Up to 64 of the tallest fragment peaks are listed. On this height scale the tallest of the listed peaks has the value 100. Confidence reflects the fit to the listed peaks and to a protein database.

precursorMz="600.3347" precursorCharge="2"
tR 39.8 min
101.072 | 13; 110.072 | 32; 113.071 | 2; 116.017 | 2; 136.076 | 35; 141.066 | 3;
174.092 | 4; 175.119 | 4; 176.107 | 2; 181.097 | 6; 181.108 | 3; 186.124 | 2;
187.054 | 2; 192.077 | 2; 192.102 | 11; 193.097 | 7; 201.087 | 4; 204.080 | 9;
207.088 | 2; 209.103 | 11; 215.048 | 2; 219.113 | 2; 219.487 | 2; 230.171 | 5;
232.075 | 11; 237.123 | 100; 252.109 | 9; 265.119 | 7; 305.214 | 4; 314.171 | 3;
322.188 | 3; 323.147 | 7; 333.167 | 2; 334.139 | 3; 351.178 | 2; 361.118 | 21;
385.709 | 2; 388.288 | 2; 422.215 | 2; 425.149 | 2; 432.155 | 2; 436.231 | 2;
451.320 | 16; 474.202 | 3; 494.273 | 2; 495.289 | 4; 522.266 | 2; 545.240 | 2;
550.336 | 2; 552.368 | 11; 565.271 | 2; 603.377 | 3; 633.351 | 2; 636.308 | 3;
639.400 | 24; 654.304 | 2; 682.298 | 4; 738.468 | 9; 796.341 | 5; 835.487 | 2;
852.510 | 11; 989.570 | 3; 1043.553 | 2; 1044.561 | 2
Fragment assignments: 136.076 = Imm-Y; 175.119 = y1; 305.214 = tag ion; 550.336 = y4
ID: (tmtpro)-ETDVIYR
Conf.: 85%
PTMs: a TMTpro tag on the N-terminus
Theoretical neutral mass: 1198.6518 Da
Precursor error: +2.5 ppm
Intensity explained: 10%
Precursor neutral mass: 1198.655 Da

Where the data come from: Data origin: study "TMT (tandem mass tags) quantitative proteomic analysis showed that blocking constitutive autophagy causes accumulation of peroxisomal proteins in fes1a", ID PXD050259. Derived from Arabidopsis thaliana. Experimental condition: material: seedlings; medium: MS solid medium. Digestion of the proteins employed trypsin. Instrument: Q Exactive HF (fragmentation by HCD).